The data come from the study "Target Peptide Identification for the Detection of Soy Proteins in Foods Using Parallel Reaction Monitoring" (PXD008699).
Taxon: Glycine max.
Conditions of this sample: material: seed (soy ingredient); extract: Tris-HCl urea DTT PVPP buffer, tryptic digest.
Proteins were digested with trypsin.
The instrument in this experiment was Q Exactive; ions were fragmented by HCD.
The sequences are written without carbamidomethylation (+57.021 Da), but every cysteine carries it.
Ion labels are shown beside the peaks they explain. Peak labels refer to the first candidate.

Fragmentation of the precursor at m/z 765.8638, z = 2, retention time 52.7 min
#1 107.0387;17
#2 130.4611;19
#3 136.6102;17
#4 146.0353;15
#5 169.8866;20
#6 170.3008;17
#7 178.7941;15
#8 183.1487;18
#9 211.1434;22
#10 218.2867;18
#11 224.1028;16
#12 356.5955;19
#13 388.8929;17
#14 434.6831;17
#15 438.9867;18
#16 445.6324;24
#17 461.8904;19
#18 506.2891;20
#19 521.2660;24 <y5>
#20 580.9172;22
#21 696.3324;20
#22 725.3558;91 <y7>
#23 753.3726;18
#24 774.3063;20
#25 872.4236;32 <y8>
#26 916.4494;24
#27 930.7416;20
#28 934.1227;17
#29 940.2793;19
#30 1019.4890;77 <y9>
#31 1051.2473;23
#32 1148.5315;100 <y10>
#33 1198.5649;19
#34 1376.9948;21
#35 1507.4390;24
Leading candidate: DGPLEFFGFSTSAR
Estimated probability: 90%
Could also be: none
Modifications: none
Explained intensity: 36%
Cleavages seen: 5 of 13
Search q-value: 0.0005
Measured neutral mass: 1529.713 Da